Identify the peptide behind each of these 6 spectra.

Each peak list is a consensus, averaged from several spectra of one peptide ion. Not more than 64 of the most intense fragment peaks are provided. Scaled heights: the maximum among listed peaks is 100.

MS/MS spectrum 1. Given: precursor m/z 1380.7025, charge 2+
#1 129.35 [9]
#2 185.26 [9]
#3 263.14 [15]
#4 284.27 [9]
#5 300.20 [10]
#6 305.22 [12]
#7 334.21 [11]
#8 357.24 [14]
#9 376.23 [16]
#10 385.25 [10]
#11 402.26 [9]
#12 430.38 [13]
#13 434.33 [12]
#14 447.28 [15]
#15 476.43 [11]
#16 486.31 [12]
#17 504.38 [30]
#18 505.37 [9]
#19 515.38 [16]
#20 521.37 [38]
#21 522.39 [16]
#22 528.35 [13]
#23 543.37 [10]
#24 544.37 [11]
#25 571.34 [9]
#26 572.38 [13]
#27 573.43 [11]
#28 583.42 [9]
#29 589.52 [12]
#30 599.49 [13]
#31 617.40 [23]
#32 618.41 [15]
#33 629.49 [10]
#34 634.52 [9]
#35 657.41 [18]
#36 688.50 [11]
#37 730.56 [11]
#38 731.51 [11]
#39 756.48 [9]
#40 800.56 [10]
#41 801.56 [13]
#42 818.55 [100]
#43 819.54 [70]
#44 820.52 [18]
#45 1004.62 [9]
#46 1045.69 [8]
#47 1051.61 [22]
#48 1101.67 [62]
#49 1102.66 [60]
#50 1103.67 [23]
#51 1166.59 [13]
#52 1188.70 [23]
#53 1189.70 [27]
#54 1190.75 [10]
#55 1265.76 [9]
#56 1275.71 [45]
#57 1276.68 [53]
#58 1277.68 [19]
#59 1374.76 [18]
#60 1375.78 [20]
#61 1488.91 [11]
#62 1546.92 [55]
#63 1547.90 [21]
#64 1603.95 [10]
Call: GIFDAILADELDLVSSPWPSISESAK [0.99]
Elemental formula: C125H194N28O42
Fragment annotation:
#1 129.35 [9] [none]
#2 185.26 [9] [none]
#3 263.14 [15] [none]
#4 284.27 [9] [none]
#5 300.20 [10] [b3-H2O]
#6 305.22 [12] [y3]
#7 334.21 [11] [none]
#8 357.24 [14] [none]
#9 376.23 [16] [none]
#10 385.25 [10] [none]
#11 402.26 [9] [none]
#12 430.38 [13] [none]
#13 434.33 [12] [y4]
#14 447.28 [15] [none]
#15 476.43 [11] [a5]
#16 486.31 [12] [b5-H2O]
#17 504.38 [30] [b5]
#18 505.37 [9] [b5 isotope]
#19 515.38 [16] [none]
#20 521.37 [38] [y5]
#21 522.39 [16] [y5 isotope]
#22 528.35 [13] [none]
#23 543.37 [10] [none]
#24 544.37 [11] [none]
#25 571.34 [9] [none]
#26 572.38 [13] [none]
#27 573.43 [11] [none]
#28 583.42 [9] [none]
#29 589.52 [12] [a6]
#30 599.49 [13] [b6-H2O]
#31 617.40 [23] [b6]
#32 618.41 [15] [none]
#33 629.49 [10] [none]
#34 634.52 [9] [y6]
#35 657.41 [18] [none]
#36 688.50 [11] [none]
#37 730.56 [11] [b7]
#38 731.51 [11] [none]
#39 756.48 [9] [none]
#40 800.56 [10] [y8-H2O]
#41 801.56 [13] [b8]
#42 818.55 [100] [y8]
#43 819.54 [70] [none]
#44 820.52 [18] [none]
#45 1004.62 [9] [y9]
#46 1045.69 [8] [b10]
#47 1051.61 [22] [none]
#48 1101.67 [62] [y10]
#49 1102.66 [60] [none]
#50 1103.67 [23] [none]
#51 1166.59 [13] [none]
#52 1188.70 [23] [y11]
#53 1189.70 [27] [none]
#54 1190.75 [10] [none]
#55 1265.76 [9] [none]
#56 1275.71 [45] [y12]
#57 1276.68 [53] [none]
#58 1277.68 [19] [none]
#59 1374.76 [18] [y13]
#60 1375.78 [20] [none]
#61 1488.91 [11] [none]
#62 1546.92 [55] [none]
#63 1547.90 [21] [none]
#64 1603.95 [10] [none]

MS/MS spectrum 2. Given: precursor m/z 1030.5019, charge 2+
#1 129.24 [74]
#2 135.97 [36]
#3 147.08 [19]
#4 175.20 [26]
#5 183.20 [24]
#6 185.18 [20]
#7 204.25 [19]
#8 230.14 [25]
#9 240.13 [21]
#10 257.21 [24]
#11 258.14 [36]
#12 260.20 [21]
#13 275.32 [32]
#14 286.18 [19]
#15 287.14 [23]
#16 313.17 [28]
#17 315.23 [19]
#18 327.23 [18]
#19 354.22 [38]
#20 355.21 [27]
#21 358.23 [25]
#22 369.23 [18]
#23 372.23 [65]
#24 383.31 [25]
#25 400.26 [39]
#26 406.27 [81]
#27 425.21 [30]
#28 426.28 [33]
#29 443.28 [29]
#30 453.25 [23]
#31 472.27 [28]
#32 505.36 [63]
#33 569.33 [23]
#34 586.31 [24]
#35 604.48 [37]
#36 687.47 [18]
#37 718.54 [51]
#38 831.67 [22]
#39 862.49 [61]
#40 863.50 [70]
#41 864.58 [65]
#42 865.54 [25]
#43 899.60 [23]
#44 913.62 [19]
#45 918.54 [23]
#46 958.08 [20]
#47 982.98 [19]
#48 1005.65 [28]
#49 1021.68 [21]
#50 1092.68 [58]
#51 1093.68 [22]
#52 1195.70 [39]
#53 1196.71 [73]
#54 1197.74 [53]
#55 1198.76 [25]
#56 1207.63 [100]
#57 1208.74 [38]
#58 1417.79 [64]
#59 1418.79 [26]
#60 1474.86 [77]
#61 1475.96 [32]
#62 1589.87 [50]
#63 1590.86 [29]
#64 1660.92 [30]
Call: GGN[Deamidated]GIADGPIDSSSLNVVMQK [0.99]
Elemental formula: C85H142N24O33S
Fragment annotation:
#1 129.24 [74] [y1-H2O]
#2 135.97 [36] [none]
#3 147.08 [19] [y1]
#4 175.20 [26] [none]
#5 183.20 [24] [none]
#6 185.18 [20] [none]
#7 204.25 [19] [none]
#8 230.14 [25] [b3]
#9 240.13 [21] [none]
#10 257.21 [24] [y2-H2O]
#11 258.14 [36] [none]
#12 260.20 [21] [none]
#13 275.32 [32] [y2]
#14 286.18 [19] [none]
#15 287.14 [23] [b4]
#16 313.17 [28] [none]
#17 315.23 [19] [none]
#18 327.23 [18] [none]
#19 354.22 [38] [none]
#20 355.21 [27] [none]
#21 358.23 [25] [none]
#22 369.23 [18] [none]
#23 372.23 [65] [a5]
#24 383.31 [25] [b5-NH3]
#25 400.26 [39] [b5]
#26 406.27 [81] [y3]
#27 425.21 [30] [none]
#28 426.28 [33] [none]
#29 443.28 [29] [a6]
#30 453.25 [23] [b6-H2O]
#31 472.27 [28] [none]
#32 505.36 [63] [y4]
#33 569.33 [23] [b7-NH3]
#34 586.31 [24] [b7]
#35 604.48 [37] [y5 or y11++]
#36 687.47 [18] [none]
#37 718.54 [51] [y6]
#38 831.67 [22] [y7]
#39 862.49 [61] [none]
#40 863.50 [70] [none]
#41 864.58 [65] [none]
#42 865.54 [25] [none]
#43 899.60 [23] [none]
#44 913.62 [19] [none]
#45 918.54 [23] [y8]
#46 958.08 [20] [none]
#47 982.98 [19] [none]
#48 1005.65 [28] [y9]
#49 1021.68 [21] [p-H2O++]
#50 1092.68 [58] [y10]
#51 1093.68 [22] [y10 isotope]
#52 1195.70 [39] [none]
#53 1196.71 [73] [none]
#54 1197.74 [53] [none]
#55 1198.76 [25] [none]
#56 1207.63 [100] [y11]
#57 1208.74 [38] [y11 isotope]
#58 1417.79 [64] [y13]
#59 1418.79 [26] [y13 isotope]
#60 1474.86 [77] [y14]
#61 1475.96 [32] [y14 isotope]
#62 1589.87 [50] [y15]
#63 1590.86 [29] [y15 isotope]
#64 1660.92 [30] [y16]

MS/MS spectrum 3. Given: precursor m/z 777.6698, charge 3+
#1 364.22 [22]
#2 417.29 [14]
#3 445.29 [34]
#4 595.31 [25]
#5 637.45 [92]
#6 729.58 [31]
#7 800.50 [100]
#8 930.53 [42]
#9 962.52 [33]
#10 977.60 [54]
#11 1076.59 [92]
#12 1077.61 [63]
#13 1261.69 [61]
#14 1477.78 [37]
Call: FDFSGNGESEGQFEYGNYRK [0.90]
Elemental formula: C103H139N27O36
Fragment annotation:
#1 364.22 [22] [none]
#2 417.29 [14] [none]
#3 445.29 [34] [none]
#4 595.31 [25] [none]
#5 637.45 [92] [y5]
#6 729.58 [31] [none]
#7 800.50 [100] [y6]
#8 930.53 [42] [none]
#9 962.52 [33] [none]
#10 977.60 [54] [none]
#11 1076.59 [92] [y8]
#12 1077.61 [63] [y8 isotope]
#13 1261.69 [61] [y10]
#14 1477.78 [37] [y12]

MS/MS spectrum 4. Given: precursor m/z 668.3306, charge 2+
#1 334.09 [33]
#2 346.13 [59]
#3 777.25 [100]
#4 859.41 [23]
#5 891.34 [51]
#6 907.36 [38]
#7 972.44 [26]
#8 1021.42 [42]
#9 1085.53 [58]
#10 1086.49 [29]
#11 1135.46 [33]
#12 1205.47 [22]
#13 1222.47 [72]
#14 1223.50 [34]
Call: ISNNNELQFEK [0.90]
Elemental formula: C57H90N16O21
Fragment annotation:
#1 334.09 [33] [none]
#2 346.13 [59] [none]
#3 777.25 [100] [none]
#4 859.41 [23] [none]
#5 891.34 [51] [none]
#6 907.36 [38] [y7]
#7 972.44 [26] [none]
#8 1021.42 [42] [y8]
#9 1085.53 [58] [none]
#10 1086.49 [29] [none]
#11 1135.46 [33] [y9]
#12 1205.47 [22] [y10-NH3]
#13 1222.47 [72] [y10]
#14 1223.50 [34] [y10 isotope]

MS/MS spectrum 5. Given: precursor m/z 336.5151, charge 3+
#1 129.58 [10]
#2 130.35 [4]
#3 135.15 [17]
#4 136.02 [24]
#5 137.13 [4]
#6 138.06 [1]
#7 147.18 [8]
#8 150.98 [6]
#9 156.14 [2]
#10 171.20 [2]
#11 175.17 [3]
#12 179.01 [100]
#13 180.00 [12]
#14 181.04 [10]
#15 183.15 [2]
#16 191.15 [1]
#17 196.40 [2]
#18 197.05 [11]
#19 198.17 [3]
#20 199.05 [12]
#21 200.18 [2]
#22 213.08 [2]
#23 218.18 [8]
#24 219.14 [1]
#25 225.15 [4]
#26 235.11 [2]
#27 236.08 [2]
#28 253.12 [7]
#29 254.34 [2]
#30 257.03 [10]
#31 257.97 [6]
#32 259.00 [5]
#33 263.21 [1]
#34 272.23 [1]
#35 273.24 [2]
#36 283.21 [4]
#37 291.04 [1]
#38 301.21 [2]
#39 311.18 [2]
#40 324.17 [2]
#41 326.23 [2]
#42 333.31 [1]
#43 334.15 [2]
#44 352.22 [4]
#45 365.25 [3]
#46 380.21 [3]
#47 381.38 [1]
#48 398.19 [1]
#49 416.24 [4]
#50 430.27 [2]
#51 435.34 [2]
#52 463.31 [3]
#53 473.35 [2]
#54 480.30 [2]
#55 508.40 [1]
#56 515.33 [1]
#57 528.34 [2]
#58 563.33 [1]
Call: KVDHYFAK [0.90]
Elemental formula: C48H70N12O12
Fragment annotation:
#1 129.58 [10] [none]
#2 130.35 [4] [none]
#3 135.15 [17] [none]
#4 136.02 [24] [immonium Y]
#5 137.13 [4] [none]
#6 138.06 [1] [none]
#7 147.18 [8] [y1]
#8 150.98 [6] [none]
#9 156.14 [2] [none]
#10 171.20 [2] [none]
#11 175.17 [3] [none]
#12 179.01 [100] [none]
#13 180.00 [12] [none]
#14 181.04 [10] [none]
#15 183.15 [2] [none]
#16 191.15 [1] [none]
#17 196.40 [2] [none]
#18 197.05 [11] [none]
#19 198.17 [3] [none]
#20 199.05 [12] [none]
#21 200.18 [2] [none]
#22 213.08 [2] [none]
#23 218.18 [8] [y2]
#24 219.14 [1] [none]
#25 225.15 [4] [none]
#26 235.11 [2] [none]
#27 236.08 [2] [none]
#28 253.12 [7] [none]
#29 254.34 [2] [none]
#30 257.03 [10] [none]
#31 257.97 [6] [none]
#32 259.00 [5] [none]
#33 263.21 [1] [none]
#34 272.23 [1] [none]
#35 273.24 [2] [none]
#36 283.21 [4] [none]
#37 291.04 [1] [none]
#38 301.21 [2] [none]
#39 311.18 [2] [none]
#40 324.17 [2] [none]
#41 326.23 [2] [b3-NH3]
#42 333.31 [1] [none]
#43 334.15 [2] [none]
#44 352.22 [4] [none]
#45 365.25 [3] [y3]
#46 380.21 [3] [none]
#47 381.38 [1] [none]
#48 398.19 [1] [none]
#49 416.24 [4] [none]
#50 430.27 [2] [none]
#51 435.34 [2] [none]
#52 463.31 [3] [none]
#53 473.35 [2] [none]
#54 480.30 [2] [b4]
#55 508.40 [1] [none]
#56 515.33 [1] [none]
#57 528.34 [2] [y4]
#58 563.33 [1] [none]

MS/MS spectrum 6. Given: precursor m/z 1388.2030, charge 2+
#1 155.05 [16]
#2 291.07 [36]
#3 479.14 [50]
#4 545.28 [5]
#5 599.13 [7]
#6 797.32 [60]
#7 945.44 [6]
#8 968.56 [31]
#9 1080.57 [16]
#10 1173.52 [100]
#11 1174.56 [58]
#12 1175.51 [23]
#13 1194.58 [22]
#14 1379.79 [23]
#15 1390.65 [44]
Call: IEVHQPIAGNYYPVNLGIYVEDGSK [0.90]
Elemental formula: C127H191N31O39
Fragment annotation:
#1 155.05 [16] [none]
#2 291.07 [36] [y3]
#3 479.14 [50] [b4]
#4 545.28 [5] [none]
#5 599.13 [7] [none]
#6 797.32 [60] [y7]
#7 945.44 [6] [b9]
#8 968.56 [31] [none]
#9 1080.57 [16] [y10]
#10 1173.52 [100] [none]
#11 1174.56 [58] [none]
#12 1175.51 [23] [none]
#13 1194.58 [22] [y11]
#14 1379.79 [23] [none]
#15 1390.65 [44] [y13]

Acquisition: Species sampled: Zea mays. Peptide fragmentation: HCD. The fragment scans are low resolution (about ±0.5 m/z).